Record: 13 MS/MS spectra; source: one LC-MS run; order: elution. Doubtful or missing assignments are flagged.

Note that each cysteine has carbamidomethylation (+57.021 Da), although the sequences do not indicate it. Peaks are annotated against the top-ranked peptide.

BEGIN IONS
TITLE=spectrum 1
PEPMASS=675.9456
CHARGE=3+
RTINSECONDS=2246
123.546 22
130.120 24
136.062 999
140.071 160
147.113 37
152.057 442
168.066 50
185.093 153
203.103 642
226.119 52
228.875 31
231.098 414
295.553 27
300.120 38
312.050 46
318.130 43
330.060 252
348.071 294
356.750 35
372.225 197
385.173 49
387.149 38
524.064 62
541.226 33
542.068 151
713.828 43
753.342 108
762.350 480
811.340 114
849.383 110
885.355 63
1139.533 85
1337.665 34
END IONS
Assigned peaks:
y1 +K 147.113
y3 +PQ 372.225
y7 885.355
y14++ 811.340
b2 +TE 231.098
b3 +S 318.130
y10-H3PO4 1139.533
y13-H3PO4++ 713.828
y14-H3PO4++ 762.350
y16-H3PO4++ 849.383
b3-H2O 300.120
b4-H2O 387.149
a2 203.103
int SP 185.093
int PQ 226.119
int PSEA 385.173
ID: TESSPSEASQHSMQS[Phospho]PQK
Match confidence: strong
Alternatives: TESSPSEASQHS[Phospho]MQSPQK, very weak
Intensity explained: 48%
From protein: Sex comb on midleg-like protein 2 (SCML2, Q9UQR0)

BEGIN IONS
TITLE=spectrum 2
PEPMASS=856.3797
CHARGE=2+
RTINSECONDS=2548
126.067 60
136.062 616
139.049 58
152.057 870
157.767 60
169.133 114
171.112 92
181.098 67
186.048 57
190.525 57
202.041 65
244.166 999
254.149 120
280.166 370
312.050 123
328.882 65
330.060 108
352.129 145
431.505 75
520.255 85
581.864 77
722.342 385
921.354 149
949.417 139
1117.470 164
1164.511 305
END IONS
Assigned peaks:
y2 +PK 244.166
y10 949.417
y12 +SQ 1164.511
b2 +AV 171.112
b3 +T[Phospho] 352.129
y15-H3PO4++ 722.342
b3-H3PO4 254.149
ID: AVT[Phospho]PVSQGSNSSSADPK
Match confidence: strong
Alternatives: -
Intensity explained: 40%
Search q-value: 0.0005
From protein: B-cell CLL/lymphoma 9 protein (BCL9, O00512)

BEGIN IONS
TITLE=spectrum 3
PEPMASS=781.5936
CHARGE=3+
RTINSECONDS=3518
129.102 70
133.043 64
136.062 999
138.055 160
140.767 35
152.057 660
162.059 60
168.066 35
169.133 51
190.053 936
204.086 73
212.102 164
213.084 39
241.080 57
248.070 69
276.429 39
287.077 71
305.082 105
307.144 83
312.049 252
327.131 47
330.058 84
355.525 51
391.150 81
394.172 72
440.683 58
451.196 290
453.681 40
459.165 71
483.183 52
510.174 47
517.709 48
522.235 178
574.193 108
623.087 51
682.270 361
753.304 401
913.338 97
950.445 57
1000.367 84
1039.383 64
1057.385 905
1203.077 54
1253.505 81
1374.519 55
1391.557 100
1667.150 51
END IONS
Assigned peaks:
y2 +CK 307.144
y3 +S 394.172
y4 +G 451.196
y5 +A 522.235
y6 +C 682.270
y7 +A 753.304
y8 +C 913.338
y9 +S 1000.367
y10 +G 1057.385
y12 +PV 1253.505
b1 +[Acetyl]-M[Oxidation] 190.053
b2 +D 305.082
y1-H2O 129.102
y10-H2O 1039.383
b2-CH4SO 241.080
a1 162.059
int PN 212.102
int CS 248.070
int DPN 327.131
int PNCS 459.165
immonium C(cam) 133.043
ID: [Acetyl]-M[Oxidation]DPNCSCS[Phospho]PVGSCACAGSCK
Match confidence: moderate
Alternatives: [Acetyl]-M[Oxidation]DPNCS[Phospho]CSPVGSCACAGSCK, very weak
From protein: Metallothionein-1X (MT1X, P80297)

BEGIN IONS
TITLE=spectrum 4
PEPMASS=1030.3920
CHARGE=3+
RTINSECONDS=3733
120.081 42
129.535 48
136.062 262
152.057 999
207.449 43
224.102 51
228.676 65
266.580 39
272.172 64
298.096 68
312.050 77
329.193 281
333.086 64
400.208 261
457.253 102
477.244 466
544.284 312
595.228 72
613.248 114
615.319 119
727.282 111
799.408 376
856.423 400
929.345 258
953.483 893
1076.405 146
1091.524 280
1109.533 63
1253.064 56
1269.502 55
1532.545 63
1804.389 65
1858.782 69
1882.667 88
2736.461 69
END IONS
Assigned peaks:
y2 +PR 272.172
y3 +G 329.193
y4 +Q 457.253
y5 +S 544.284
y6 +A 615.319
y8 +PS 799.408
y8++ 400.208
y9 +G 856.423
y10 +P 953.483
y10++ 477.244
b2 +HC 298.096
b5 +DSI 613.248
b6 +N 727.282
b8 +SD 929.345
b9 +F 1076.405
b18 1882.667
y12-H3PO4 1109.533
y20-H3PO4 1858.782
b5-H2O 595.228
int CGD 333.086
immonium F 120.081
ID: HCDSINSDFGSESGGCGDSS[Phospho]PGPSASQGPR
Match confidence: moderate
Alternatives: HCDSINSDFGSESGGCGDS[Phospho]SPGPSASQGPR, very weak
From protein: Serine/threonine-protein kinase Nek9 (NEK9, Q8TD19)

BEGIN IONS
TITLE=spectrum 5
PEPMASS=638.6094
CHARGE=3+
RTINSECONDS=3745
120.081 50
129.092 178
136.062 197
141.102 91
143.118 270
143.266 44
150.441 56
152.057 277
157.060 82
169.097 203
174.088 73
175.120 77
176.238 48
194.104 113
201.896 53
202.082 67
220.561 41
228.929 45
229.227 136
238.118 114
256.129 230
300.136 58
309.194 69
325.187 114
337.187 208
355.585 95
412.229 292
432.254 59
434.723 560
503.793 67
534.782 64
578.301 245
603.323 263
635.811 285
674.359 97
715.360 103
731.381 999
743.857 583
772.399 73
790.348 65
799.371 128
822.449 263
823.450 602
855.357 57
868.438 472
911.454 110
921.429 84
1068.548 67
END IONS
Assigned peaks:
y1 +R 175.120
y4 +GIS 432.254
y6 +GN 603.323
y7 +A 674.359
y8 +G 731.381
y9 +H 868.438
y9++ 434.723
y11 +SL 1068.548
y11++ 534.782
y12++ +S 578.301
y13++ +D 635.811
b2 +NS 202.082
y15-H3PO4++ 743.857
a2 174.088
immonium F 120.081
ID: NSQS[Phospho]FDSSLHGAGNGISR
Match confidence: very strong
Alternatives: -
Intensity explained: 46%
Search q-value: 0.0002
From protein: SLAIN motif-containing protein 1 (SLAIN1, Q8ND83)

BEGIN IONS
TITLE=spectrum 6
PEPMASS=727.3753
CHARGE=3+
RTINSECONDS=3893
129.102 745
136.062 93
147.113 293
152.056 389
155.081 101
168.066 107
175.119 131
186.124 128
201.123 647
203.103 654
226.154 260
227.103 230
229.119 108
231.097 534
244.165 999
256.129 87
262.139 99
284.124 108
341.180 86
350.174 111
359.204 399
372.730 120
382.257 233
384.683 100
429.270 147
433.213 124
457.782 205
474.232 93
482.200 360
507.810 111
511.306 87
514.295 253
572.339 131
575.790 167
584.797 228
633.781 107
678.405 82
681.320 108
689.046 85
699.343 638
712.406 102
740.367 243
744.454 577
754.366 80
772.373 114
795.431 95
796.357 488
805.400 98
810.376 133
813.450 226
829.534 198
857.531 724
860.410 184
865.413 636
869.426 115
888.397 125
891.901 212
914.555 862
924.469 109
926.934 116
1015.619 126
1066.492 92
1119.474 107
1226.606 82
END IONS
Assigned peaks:
y1 +K 147.113
y2 +P 244.165
y6 572.339
y8 +S[Phospho]A 810.376
y12++ 633.781
y15++ +ALG 754.366
b2 +KP 226.154
b3 +R 382.257
b7 744.454
b7++ 372.730
b8 +L 857.531
b8++ 429.270
b9 +G 914.555
b9++ 457.782
y1-H2O 129.102
y8-H3PO4 712.406
y9-H3PO4 813.450
y12-H3PO4++ 584.797
a8 829.534
int GPE 284.124
ID: KPRPPPALGPEETS[Phospho]ASAGLPK
Match confidence: strong
Alternatives: KPRPPPALGPEETSAS[Phospho]AGLPK, very weak
Intensity explained: 42%
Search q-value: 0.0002
From protein: Protein SET (SET, Q01105)

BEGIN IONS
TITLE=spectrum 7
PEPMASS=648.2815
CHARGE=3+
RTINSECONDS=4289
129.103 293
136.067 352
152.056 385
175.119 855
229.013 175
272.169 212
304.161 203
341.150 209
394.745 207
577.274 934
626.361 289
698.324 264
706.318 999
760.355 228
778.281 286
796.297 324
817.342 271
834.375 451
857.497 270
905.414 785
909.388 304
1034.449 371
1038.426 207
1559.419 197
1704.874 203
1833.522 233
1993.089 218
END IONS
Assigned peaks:
y1 +R 175.119
y2 +E 304.161
y4 +SW 577.274
y5 +E 706.318
y6 +Q 834.375
y7 +A 905.414
y8 +E 1034.449
b8 796.297
b9 +L 909.388
b10 +E 1038.426
y6-NH3 817.342
b8-H3PO4 698.324
b8-H2O 778.281
ID: RDS[Phospho]GVGSGLEAQESWER
Match confidence: moderate
Alternatives: RDSGVGS[Phospho]GLEAQESWER, very weak
From protein: Sterol regulatory element-binding protein cleavage-activating protein (SCAP, Q12770)

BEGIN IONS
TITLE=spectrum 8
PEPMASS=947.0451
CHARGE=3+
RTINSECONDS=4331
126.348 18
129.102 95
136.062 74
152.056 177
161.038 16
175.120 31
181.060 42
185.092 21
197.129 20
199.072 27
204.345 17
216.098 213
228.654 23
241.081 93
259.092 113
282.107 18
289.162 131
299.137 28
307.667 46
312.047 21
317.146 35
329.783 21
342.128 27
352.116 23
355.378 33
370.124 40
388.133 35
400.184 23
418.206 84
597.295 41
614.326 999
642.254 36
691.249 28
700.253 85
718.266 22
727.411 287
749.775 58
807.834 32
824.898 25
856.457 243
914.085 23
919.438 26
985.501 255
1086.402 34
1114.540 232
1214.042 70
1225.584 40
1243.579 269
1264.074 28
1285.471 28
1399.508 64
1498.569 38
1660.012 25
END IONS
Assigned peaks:
y1 +R 175.120
y2 +N 289.162
y3 +E 418.206
y5 +PV 614.326
y5++ 307.667
y6 +L 727.411
y7 +E 856.457
y8 +E 985.501
y9 +E 1114.540
y10 +E 1243.579
b2 +SQ 216.098
b3 +T 317.146
b9 1086.402
y5-NH3 597.295
y10-H2O 1225.584
b2-NH3 199.072
b3-H2O 299.137
b4-H2O 400.184
b12-H3PO4 1399.508
b12-H3PO4++ 700.253
b13-H3PO4 1498.569
int PV 197.129
int EE-H2O 241.081
int EE 259.092
int EEE-H2O 370.124
int EEE 388.133
ID: SQTTTERDS[Phospho]DT[Phospho]DVEEEELPVENR
Match confidence: very weak
Alternatives: SQTTT[Phospho]ERDSDT[Phospho]DVEEEELPVENR, very weak; SQTT[Phospho]TERDSDT[Phospho]DVEEEELPVENR, very weak; SQTTT[Phospho]ERDS[Phospho]DTDVEEEELPVENR, very weak
From protein: Mediator of DNA damage checkpoint protein 1 (MDC1, Q14676)

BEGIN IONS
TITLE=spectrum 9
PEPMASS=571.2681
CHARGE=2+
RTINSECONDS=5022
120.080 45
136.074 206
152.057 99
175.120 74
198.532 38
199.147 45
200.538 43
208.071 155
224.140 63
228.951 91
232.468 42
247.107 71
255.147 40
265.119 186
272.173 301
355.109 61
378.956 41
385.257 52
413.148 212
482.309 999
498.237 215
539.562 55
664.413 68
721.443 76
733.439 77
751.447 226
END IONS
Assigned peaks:
y1 +R 175.120
y2 +P 272.173
y3 +L 385.257
y4 +P 482.309
y2-NH3 255.147
y6-H3PO4 664.413
y7-H3PO4 751.447
y8-NH3++ 498.237
a2 265.119
immonium Y 136.074
ID: EYSS[Phospho]LPLPR
Match confidence: strong
Alternatives: EYS[Phospho]SLPLPR, very weak
Intensity explained: 66%
From protein: Inositol 1,4,5-triphosphate receptor associated 2 (IRAG2, Q12912)

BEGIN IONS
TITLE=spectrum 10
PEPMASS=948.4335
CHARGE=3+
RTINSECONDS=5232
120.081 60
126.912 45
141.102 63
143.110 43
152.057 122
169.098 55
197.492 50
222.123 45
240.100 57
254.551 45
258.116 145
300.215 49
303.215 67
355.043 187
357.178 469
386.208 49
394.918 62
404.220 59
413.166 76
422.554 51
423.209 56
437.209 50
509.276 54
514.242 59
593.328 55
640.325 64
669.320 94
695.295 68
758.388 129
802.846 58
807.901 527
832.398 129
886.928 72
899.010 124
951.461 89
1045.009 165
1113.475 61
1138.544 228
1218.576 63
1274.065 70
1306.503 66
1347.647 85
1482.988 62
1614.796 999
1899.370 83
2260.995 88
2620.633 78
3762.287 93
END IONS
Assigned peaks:
y3 +EQK 404.220
y7 832.398
y10 +EEK 1218.576
y11 +E 1347.647
y14 +PAV 1614.796
y14++ 807.901
y16++ +SA 886.928
y17++ +E 951.461
y21++ 1138.544
y3-H2O 386.208
b4-H3PO4 357.178
int AP-CO 141.102
int AP 169.098
ID: TSS[Phospho]VLGMSVESAPAVEEEKGEELEQK
Match confidence: weak
Alternatives: TS[Phospho]SVLGMSVESAPAVEEEKGEELEQK, very weak; T[Phospho]SSVLGMSVESAPAVEEEKGEELEQK, very weak
From protein: TP53-binding protein 1 (TP53BP1, Q12888)

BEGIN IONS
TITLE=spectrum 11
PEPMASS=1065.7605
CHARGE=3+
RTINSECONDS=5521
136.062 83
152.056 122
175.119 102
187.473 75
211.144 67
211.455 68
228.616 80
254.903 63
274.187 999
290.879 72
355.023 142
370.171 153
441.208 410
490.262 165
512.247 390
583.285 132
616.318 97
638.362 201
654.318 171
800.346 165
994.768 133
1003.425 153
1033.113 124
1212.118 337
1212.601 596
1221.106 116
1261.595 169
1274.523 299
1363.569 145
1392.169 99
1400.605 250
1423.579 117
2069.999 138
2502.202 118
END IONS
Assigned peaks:
y1 +R 175.119
y2 +V 274.187
y4 +TD 490.262
b13 1400.605
y9-H3PO4 1003.425
y24-H3PO4++ 1363.569
prec-H3PO4+++ 1033.113
ID: AGQDMGLEHGFEKPLDS[Phospho]AMS[Phospho]AEEDTDVR
Match confidence: weak
Alternatives: -

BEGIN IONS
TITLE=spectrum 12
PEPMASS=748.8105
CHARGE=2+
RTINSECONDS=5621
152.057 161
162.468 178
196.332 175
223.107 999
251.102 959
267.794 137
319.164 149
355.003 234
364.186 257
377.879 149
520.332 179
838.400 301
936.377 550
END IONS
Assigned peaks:
b2 +SY 251.102
b3 +I 364.186
y8-H3PO4 936.377
a2 223.107
ID: SYIVMS[Phospho]PES[Phospho]PVK
Match confidence: strong
Alternatives: -
Intensity explained: 62%
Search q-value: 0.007
From protein: Zinc finger and BTB domain-containing protein 44 (ZBTB44, Q8NCP5)

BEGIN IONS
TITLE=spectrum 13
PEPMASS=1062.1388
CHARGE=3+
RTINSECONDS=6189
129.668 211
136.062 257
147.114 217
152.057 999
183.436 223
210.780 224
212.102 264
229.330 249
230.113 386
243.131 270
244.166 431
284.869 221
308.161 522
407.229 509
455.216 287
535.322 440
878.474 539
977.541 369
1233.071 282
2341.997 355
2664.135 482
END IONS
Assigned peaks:
y1 +K 147.114
y3 +PY 407.229
y4 +K 535.322
y7 +QTN 878.474
y8 +V 977.541
b2 +QT 230.113
b2-H2O 212.102
b4-NH3 455.216
ID: QTLELCTFEEGS[Phospho]QMDNMLVQTNKPYK
Match confidence: weak
Alternatives: QTLELCT[Phospho]FEEGSQMDNMLVQTNKPYK, very weak

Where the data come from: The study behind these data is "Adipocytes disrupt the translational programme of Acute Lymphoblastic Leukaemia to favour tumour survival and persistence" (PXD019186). The sample derives from Homo sapiens. Sample details: strain: Nalm-6; material: leukaemia cells isolated from co-culture; health: acute lymphoblastic leukaemia; medium: RPMI 1640 with 10% FBS; extract: phosphopeptides (TiO2 enrichment). Enzymatic digestion was performed using trypsin. The instrument was Q Exactive.